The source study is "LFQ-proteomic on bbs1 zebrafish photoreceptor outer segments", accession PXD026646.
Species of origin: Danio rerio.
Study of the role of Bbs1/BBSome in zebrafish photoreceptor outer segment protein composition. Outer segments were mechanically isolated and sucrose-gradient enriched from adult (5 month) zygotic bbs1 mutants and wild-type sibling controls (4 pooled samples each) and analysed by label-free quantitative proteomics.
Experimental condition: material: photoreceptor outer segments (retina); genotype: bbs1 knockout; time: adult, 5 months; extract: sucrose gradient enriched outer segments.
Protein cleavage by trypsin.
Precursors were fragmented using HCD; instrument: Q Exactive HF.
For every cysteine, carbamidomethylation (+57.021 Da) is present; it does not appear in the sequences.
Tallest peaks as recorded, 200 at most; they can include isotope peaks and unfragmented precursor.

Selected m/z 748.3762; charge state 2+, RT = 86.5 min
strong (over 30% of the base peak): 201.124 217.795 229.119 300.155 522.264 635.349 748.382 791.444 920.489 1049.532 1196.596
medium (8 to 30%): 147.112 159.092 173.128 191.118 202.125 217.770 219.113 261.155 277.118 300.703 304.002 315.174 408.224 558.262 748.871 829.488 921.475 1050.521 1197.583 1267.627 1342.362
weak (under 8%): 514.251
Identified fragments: 147.112 (y1 +K), 261.155 (y2 +N), 408.224 (y3 +F), 522.264 (y4 +N), 635.349 (y5 +I), 791.444 (y7 +GV), 920.489 (y8 +E), 1049.532 (y9 +E), 1196.596 (y10 +F), 1267.627 (y11 +A), 229.119 (b2 +DL), 300.155 (b3 +A), 558.262 (b5-H2O), 201.124 (a2), 191.118 (internal-AF-CO), 219.113 (internal-AF), 277.118 (internal-FE), 202.125 (a2 M+1)
Call: DLAFEEGVINFNK [0.99]
Calculated monoisotopic mass: 1494.7355 Da; Backbone bonds with an ion: 10 of 12; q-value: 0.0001; Taxon: Danio rerio; Measured neutral mass: 1494.738 Da; Residues the ladder does not order: D1-L2, G7-V8